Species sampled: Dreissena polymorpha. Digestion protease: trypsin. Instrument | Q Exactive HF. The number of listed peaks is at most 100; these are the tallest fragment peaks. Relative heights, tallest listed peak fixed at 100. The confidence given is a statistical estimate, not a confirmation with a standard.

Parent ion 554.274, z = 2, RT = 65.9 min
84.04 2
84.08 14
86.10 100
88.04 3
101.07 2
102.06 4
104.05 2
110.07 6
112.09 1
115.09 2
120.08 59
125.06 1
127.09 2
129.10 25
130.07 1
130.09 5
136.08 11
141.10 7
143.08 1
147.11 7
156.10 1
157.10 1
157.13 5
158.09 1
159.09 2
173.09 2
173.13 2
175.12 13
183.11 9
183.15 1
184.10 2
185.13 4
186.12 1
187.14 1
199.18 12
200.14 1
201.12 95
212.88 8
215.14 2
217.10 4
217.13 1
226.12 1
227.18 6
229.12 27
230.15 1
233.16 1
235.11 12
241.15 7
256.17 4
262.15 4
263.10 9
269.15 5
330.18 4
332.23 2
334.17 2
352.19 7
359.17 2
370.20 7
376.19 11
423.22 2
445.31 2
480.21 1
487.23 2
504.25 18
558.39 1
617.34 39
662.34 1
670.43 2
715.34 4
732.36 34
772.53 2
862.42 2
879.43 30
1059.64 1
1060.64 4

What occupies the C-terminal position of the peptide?
The residue is arginine (R).

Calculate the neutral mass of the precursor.
The calculation (m/z − 1.00728) × 2 returns 1106.533 Da.

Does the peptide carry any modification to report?
None to report.

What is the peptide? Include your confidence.
DLFDLQNSR, probability 99%

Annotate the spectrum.
175.12  y1
262.15  y2
504.25  y4
617.34  y5
879.43  y7
229.12  b2
158.09  y1-NH3
359.17  y3-NH3
487.23  y4-NH3
715.34  b6-NH3
88.04  a1
201.12  a2
235.11  internal FD-CO
263.10  internal FD
84.04  Q-NH3 immonium
86.10  L/I immonium
101.07  Q immonium
112.09  R-NH3 immonium
120.08  F immonium

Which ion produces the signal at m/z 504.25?
m/z 504.25, ion y4, the last 4 residues (QNSR), charge 1+.